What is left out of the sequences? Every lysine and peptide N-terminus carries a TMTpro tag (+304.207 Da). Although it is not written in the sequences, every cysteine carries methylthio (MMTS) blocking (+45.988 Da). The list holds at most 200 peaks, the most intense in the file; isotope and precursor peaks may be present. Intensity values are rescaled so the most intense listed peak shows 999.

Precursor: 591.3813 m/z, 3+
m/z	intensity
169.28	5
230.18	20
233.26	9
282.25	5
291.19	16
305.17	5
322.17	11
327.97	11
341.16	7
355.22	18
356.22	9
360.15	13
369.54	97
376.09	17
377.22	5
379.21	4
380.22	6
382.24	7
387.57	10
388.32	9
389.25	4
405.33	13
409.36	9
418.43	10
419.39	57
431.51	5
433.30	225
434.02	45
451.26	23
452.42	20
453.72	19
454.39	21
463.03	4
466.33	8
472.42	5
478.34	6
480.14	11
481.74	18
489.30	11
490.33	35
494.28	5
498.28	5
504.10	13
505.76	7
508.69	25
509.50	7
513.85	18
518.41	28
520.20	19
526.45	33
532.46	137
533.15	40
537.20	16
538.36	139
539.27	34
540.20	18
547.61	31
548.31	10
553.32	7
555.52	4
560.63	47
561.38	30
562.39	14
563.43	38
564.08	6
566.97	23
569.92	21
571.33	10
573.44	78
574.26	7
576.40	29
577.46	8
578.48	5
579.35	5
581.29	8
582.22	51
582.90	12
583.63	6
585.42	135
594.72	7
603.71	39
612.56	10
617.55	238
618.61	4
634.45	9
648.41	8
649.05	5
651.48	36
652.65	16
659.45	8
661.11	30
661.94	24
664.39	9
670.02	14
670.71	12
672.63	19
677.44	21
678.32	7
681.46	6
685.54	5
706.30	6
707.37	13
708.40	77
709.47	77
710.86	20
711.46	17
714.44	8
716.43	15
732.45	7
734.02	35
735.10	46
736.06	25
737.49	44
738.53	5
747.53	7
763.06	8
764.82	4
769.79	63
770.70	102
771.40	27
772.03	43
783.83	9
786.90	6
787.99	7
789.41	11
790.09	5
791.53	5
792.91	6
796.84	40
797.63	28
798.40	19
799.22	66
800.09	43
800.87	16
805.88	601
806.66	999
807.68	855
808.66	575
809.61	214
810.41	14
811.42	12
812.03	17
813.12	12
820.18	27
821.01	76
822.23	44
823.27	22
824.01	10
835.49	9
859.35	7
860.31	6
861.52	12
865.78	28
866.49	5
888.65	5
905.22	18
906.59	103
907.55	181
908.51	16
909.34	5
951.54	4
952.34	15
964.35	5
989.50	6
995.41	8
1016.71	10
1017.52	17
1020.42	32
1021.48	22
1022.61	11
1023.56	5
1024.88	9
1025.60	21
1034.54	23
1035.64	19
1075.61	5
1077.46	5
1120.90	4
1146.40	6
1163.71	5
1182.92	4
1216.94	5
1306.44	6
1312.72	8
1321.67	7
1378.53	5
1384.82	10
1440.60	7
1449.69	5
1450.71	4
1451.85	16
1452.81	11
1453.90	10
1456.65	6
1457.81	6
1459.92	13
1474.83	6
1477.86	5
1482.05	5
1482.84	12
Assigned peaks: 451.26 = y1, 538.36 = y2, 651.48 = y3, 708.40 = y4, 906.59 = y6, 1034.54 = y7, 737.49 = b1, 369.54 = b1++, 865.78 = b2, 532.46 = b4++, 617.55 = b6++, 661.11 = b7++, 433.30 = y1-H2O or b2++, 585.42 = p-H2O+++, 539.27 = y2 13C, 652.65 = y3 13C, 738.53 = b1 13C, 1035.64 = y7 13C
Peptide call: KQPTGLSK isolated at M+1
Assignment confidence: high
Competing matches: KQVRNSK [very low]
The evidence is split between these peptides.
Mods: only the fixed ones; Molecular formula: C61[13C]21H142N14[15N]6O21; Calculated monoisotopic mass: 1770.1185 Da; Backbone bonds with an ion: 6 of 7; Order taken from the database: P3-T4

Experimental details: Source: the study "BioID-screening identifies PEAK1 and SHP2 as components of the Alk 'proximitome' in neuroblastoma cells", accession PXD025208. organism=Homo sapiens. Recorded for this sample: strain: neuroblastoma cell line expressing inducible ALK-BirA*; material: cells; extract: streptavidin pull-down of biotinylated proteins. Enzyme: trypsin. Instrument used: Orbitrap Fusion Lumos. Fragmentation used: CID. Fragment tolerance: 0.5 m/z.